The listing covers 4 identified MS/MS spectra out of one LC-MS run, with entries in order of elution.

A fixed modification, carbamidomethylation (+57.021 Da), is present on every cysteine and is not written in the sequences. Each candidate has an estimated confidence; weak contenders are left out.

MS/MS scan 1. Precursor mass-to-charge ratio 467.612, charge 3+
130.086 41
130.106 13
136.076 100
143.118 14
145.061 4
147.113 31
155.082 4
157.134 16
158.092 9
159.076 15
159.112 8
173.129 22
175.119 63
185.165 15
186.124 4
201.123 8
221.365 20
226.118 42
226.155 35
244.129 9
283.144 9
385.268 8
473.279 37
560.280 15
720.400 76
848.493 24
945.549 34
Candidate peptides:
- GSVVLPKGTGKTTR [probable]
Mods: none | Theoretical neutral mass: 1399.8147 Da | Matched intensity: 52%
Fragment matches: 720.40 (y7), 175.12 (y1), 226.12 (b3-H2O), 473.28 (y9(2+)), 226.16 (int(PK)), 945.55 (y9), 848.49 (y8), 159.08 (int(GT)), 158.09 (y1-NH3), 244.13 (b3), 145.06 (b2), 186.12 (int(KG))

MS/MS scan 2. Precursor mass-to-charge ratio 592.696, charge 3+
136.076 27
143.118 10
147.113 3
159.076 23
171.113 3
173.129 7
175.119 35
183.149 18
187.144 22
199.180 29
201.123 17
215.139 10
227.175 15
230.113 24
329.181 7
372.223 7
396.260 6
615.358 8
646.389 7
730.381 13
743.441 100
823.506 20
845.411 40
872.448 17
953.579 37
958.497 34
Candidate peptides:
- TGAVVKGPIPLPTKIER [probable]
Mods: none | Theoretical neutral mass: 1775.0669 Da | Matched intensity: 52%
Fragment matches: 743.44 (y6), 953.58 (y8), 175.12 (y1), 230.11 (b3), 159.08 (b2), 823.51 (b9), 143.12 (int(AV-CO)), 646.39 (y5), 372.22 (y6(2+)), 329.18 (b4), 396.26 (int(KGPI)), 171.11 (int(AV))

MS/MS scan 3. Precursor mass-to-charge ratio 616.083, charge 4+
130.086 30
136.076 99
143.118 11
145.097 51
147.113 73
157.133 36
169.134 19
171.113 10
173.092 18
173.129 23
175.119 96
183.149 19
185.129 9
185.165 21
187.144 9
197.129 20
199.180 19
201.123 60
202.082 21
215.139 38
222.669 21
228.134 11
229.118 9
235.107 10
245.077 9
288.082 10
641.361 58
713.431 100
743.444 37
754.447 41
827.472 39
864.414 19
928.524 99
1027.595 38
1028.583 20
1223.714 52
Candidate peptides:
- IGDKVQIVGDDFFVTNPERLAK [probable]
Mods: none | Theoretical neutral mass: 2460.3013 Da | Matched intensity: 50%
Fragment matches: 713.43 (y6), 928.52 (y8), 147.11 (y1), 201.12 (y2-NH3), 641.36 (b6), 754.45 (b7), 827.47 (y7), 1027.60 (y9), 157.13 (int(LA-CO)), 130.09 (y1-NH3), 143.12 (a2), 228.13 (int(VQ)), 288.08 (int(GDD)), 171.11 (b2), 185.13 (int(LA))

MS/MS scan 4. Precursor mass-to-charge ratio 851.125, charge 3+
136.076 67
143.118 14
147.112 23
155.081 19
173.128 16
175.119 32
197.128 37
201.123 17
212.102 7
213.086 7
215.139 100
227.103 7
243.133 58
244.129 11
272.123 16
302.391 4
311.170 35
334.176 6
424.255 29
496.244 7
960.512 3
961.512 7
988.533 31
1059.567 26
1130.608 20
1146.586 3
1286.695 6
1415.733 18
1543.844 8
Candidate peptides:
- ELVDGAPNVIKEGVAAAEAEELKAK [probable]
Mods: none | Theoretical neutral mass: 2550.3541 Da | Matched intensity: 63%
Fragment matches: 215.14 (a2), 243.13 (b2), 311.17 (int(PNV)), 988.53 (y9), 424.26 (int(PNVI)), 1059.57 (y10), 147.11 (y1), 1130.61 (y11), 1415.73 (y14), 201.12 (y2-NH3), 272.12 (int(VDG)), 1543.84 (y15), 496.24 (b5-H2O), 212.10 (int(PN)), 1286.70 (y13)

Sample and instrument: Protease used: trypsin. Data acquired on Q Exactive.